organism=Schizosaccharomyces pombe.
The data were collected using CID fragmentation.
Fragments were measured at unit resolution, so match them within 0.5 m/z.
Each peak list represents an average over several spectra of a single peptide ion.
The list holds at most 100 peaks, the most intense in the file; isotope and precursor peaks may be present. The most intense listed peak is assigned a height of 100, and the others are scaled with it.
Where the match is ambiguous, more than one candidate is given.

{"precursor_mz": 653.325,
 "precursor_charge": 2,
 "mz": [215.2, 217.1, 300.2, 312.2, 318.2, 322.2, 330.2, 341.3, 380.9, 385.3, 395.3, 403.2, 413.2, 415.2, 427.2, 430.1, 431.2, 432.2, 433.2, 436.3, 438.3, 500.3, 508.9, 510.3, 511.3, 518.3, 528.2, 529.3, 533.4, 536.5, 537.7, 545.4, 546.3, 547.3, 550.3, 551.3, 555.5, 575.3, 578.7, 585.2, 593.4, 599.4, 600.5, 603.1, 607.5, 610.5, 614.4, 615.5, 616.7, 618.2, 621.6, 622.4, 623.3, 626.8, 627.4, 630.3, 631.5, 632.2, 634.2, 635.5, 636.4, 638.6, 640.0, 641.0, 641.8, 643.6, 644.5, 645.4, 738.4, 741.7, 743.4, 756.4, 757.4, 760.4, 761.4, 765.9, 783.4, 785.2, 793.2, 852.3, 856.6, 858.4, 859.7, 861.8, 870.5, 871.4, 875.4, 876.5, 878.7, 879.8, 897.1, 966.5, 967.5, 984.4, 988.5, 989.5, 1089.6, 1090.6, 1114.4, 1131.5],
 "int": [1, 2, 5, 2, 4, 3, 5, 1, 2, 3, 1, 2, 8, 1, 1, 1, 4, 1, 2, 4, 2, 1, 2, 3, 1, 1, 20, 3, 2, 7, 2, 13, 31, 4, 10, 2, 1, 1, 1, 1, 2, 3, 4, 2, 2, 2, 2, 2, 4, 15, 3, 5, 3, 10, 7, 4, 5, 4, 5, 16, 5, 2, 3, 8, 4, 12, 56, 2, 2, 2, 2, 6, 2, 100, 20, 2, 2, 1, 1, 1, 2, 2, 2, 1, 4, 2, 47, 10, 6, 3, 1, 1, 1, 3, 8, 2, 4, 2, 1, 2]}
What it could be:
- TDTLDPINNFR | 0.99
Formula: C56H88N16O20
Calculated monoisotopic mass: 1304.6361 Da
Matched intensity: 64%
Protein: Uncharacterized protein C19G7.17 (SPBC19G7.17, O42965)
Residues: 57-67
Peak labels: b3-H2O = 300.2; b3 = 318.2; y2 = 322.2; b4-H2O = 413.2; b4 = 431.2; b4 isotope = 432.2; y3 = 436.3; b5-H2O = 528.2; b5-H2O isotope = 529.3; y9++ = 545.4; b5 = 546.3; b5 isotope = 547.3; y4 = 550.3; y4 isotope = 551.3; parent-H2O++ = 644.5; b7-H2O = 738.4; y6-NH3 = 743.4; b7 = 756.4; b7 isotope = 757.4; y6 = 760.4; y6 isotope = 761.4; b8 = 870.5; b8 isotope = 871.4; y7 = 875.4; y7 isotope = 876.5; b9 = 984.4; y8 = 988.5; y8 isotope = 989.5; y9 = 1089.6; y9 isotope = 1090.6; b10 = 1131.5